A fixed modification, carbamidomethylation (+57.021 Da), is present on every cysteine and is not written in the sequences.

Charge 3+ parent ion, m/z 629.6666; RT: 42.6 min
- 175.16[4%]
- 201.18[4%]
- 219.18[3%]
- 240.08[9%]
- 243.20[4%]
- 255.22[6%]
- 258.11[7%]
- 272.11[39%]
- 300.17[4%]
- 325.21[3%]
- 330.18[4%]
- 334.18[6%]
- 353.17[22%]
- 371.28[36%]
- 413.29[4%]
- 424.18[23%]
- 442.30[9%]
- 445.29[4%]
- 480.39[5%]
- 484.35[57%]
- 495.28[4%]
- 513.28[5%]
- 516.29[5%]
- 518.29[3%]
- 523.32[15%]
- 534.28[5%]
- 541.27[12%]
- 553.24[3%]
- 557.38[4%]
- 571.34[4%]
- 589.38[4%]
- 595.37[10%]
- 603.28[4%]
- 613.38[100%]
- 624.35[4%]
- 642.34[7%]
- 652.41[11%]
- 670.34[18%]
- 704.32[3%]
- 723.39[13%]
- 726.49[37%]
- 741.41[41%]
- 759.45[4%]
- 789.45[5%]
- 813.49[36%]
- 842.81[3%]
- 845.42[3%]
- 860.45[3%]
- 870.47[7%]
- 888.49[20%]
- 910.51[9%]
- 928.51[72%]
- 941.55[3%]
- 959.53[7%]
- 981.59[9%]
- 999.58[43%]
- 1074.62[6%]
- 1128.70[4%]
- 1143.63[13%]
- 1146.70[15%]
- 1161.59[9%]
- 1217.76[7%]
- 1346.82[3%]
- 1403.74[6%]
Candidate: EQLAVEAFADSLELVPR
Probability: 99%
Elemental formula: C84H135N21O28
Monoisotopic mass: 1885.9785 Da
Error: -0.3 ppm
Share of listed intensity explained: 87%
Backbone bonds with an ion: 14 of 16
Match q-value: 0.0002
Precursor neutral mass: 1885.978 Da
Residues whose order the peaks leave open: E1-Q2, L3-A4
Peak identities:
613.38,y(5)
928.51,y(8)
484.35,y(4)
999.58,y(9)
741.41,b(7)
272.11,y(2)
726.49,y(6)
371.28,y(3)
813.49,y(7)
424.18,b(4)-H2O
353.17,b(3)-H2O or y(3)-H2O
888.49,b(8)
670.34,b(6)
1146.70,y(10)
523.32,b(5)-H2O
1143.63,b(11)-H2O
723.39,y(13)²⁺ or b(7)-H2O
541.27,b(5)
652.41,b(6)-H2O
595.37,y(5)-H2O
442.30,b(4)
1161.59,b(11)
240.08,b(2)-H2O
910.51,y(8)-H2O
981.59,y(9)-H2O
959.53,b(9)
258.11,b(2)
1217.76,y(11)
642.34,a(6)
1074.62,b(10)
255.22,y(2)-NH3
1403.74,b(13)
480.39,b(9)²⁺
175.16,y(1)
941.55,b(9)-H2O
1346.82,y(12)

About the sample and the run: Proteins were digested with trypsin. The experiment used Orbitrap Fusion Lumos as its mass spectrometer. Fragment m/z values are accurate only to about 0.5.